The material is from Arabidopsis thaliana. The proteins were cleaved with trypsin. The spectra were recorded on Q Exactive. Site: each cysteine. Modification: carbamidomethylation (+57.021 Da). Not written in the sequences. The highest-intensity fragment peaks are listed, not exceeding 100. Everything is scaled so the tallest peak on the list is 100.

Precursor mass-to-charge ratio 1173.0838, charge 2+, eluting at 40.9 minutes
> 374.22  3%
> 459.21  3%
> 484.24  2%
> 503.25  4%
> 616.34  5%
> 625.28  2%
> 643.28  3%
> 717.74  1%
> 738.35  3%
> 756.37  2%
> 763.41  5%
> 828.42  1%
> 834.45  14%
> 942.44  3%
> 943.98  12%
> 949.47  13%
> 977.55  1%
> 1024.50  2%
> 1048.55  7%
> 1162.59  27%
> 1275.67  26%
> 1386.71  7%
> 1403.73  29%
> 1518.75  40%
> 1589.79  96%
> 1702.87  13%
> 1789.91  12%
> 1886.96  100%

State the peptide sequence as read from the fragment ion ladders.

With m/z 1173.0838 and charge 2+, the precursor has a neutral mass of 2344.153 Da.

The y series goes from the C-terminus, and its starting value is water plus a proton (19.018):
y ion 374.22: +355.20 = a gap of unknown composition
y ion 503.25: +129.03 = E
y ion 616.34: +113.09 = L/I
y ion 763.41: +147.07 = F
y ion 834.45: +71.04 = A
y ion 949.47: +115.02 = D
y ion 1048.55: +99.08 = V
y ion 1162.59: +114.04 = N
y ion 1275.67: +113.08 = L/I
y ion 1403.73: +128.06 = Q
y ion 1518.75: +115.02 = D
y ion 1589.79: +71.04 = A
y ion 1702.87: +113.08 = L/I
y ion 1789.91: +87.04 = S
y ion 1886.96: +97.05 = P
From the end of the y ladder to the whole peptide (MH+): 458.20 = a gap of unknown composition

b series, read from the N-terminus, beginning at a proton (1.007):
b ion 459.21: +458.20 = a gap of unknown composition
b ion 643.28: +184.07 = a gap that fits P + S (order open)
b ion 756.37: +113.09 = L/I
b ion 942.44: +186.07 = a gap that fits W, or A + D, or E + G (order open)

Combined: <gap 458.20>PSLADQLNVDAFLE<gap 355.20>. These steps give only the mass of each gap. L = Leu or Ile.

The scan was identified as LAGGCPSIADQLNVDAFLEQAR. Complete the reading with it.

458.20 = LAGGC[+57.0215] (calculated 458.195)
355.20 = QAR (calculated 355.197)
Peptide mass: 2344.148 Da (calculated).

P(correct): 0.99
Interpreted peaks: 374.22: y3 | 503.25: y4 | 616.34: y5 | 763.41: y6 | 834.45: y7 | 949.47: y8 | 1048.55: y9 | 1162.59: y10 | 1275.67: y11 | 1403.73: y12 | 1518.75: y13 | 1589.79: y14 | 1702.87: y15 | 1789.91: y16 | 1886.96: y17 | 943.98: y17++ | 459.21: b5 | 643.28: b7 | 756.37: b8 | 942.44: b10 | 1386.71: y12-NH3 | 625.28: b7-H2O | 738.35: b8-H2O | 484.24: internal PSIAD